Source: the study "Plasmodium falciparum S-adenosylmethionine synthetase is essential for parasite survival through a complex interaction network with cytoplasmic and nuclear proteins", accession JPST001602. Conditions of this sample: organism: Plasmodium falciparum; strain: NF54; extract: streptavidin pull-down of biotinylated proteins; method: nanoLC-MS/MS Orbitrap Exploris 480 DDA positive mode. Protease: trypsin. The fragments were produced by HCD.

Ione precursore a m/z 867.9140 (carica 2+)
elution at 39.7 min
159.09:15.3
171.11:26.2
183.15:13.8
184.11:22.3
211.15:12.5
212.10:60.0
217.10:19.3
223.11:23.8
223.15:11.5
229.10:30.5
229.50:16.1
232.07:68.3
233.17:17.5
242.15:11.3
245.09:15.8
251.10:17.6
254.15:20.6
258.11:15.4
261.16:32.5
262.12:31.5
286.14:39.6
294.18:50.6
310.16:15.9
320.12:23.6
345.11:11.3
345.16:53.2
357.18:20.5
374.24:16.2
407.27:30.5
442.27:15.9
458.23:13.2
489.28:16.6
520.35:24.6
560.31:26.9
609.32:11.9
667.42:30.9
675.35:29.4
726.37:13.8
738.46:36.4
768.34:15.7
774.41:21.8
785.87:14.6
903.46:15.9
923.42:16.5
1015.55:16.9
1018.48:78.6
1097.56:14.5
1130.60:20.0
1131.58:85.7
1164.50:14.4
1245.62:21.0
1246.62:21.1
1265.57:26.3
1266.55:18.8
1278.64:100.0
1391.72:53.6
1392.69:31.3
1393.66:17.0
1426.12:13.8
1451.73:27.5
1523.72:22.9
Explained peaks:
mz,ion
294.18,y2 +FK
407.27,y3 +L
520.35,y4 +L
667.42,y5 +F
738.46,y6 +A
1015.55,y8 +NY
1130.60,y9 +D
1245.62,y10 +D
262.12,b2 +FN
785.87,y13-NH3++
245.09,b2-NH3
1246.62,y10 M+1
Call: FNNNDDNYAFLLFK
Confidence in the match: very high
Also possible: n/a
Chemical formula: C81H111N19O24
Theoretical neutral mass: 1733.8049 Da
Error: +4.9 ppm
Share of listed intensity explained: 19%
Stretches of unproven order: F1-N2, N7-Y8, F13-K14